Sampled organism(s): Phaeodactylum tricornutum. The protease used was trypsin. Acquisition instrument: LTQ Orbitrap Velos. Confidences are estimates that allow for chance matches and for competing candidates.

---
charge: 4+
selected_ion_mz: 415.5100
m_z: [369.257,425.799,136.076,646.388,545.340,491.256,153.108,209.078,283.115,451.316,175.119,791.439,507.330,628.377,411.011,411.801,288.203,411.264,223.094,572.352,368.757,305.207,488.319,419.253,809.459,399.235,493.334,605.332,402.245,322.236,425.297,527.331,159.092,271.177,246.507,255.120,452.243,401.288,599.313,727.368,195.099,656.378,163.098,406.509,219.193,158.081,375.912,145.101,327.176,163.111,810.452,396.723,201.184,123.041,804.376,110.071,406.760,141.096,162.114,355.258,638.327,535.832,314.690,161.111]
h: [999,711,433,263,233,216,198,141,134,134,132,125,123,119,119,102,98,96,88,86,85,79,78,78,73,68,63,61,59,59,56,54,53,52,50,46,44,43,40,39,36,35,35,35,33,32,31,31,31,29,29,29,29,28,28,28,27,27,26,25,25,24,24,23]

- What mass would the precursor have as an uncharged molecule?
  1658.011 Da, the result of (m/z minus 1.00728) times 4.

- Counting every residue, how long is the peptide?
  A total of 9 residues.

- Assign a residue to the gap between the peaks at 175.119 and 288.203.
  For a gap of 113.084, the match is leucine or isoleucine (L/I), with residue mass 113.084.

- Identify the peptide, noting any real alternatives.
  #1 [+304.2054]-K[+304.2054]LYTGSILR: strong

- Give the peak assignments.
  [(136.076, "imm. Y"), (175.119, "y1"), (271.177, "y2-NH3"), (288.203, "y2"), (314.690, "y6-H2O++"), (369.257, "b1++"), (401.288, "y3"), (411.011, "precursor-H2O++++"), (411.264, "precursor-NH3++++"), (425.799, "b2++"), (488.319, "y4"), (507.330, "b3++"), (527.331, "y5-H2O"), (545.340, "y5"), (628.377, "y6-H2O"), (646.388, "y6"), (791.439, "y7-H2O"), (809.459, "y7")]

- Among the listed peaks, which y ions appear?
  y1, y2, y3, y4, y5, y6 and y7.

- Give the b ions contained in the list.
  b1, b2 and b3.

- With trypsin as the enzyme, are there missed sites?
  n = 1; after K1.

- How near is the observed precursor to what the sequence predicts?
  The calculated m/z equals 415.5158; accordingly, the error equals -13.9 ppm.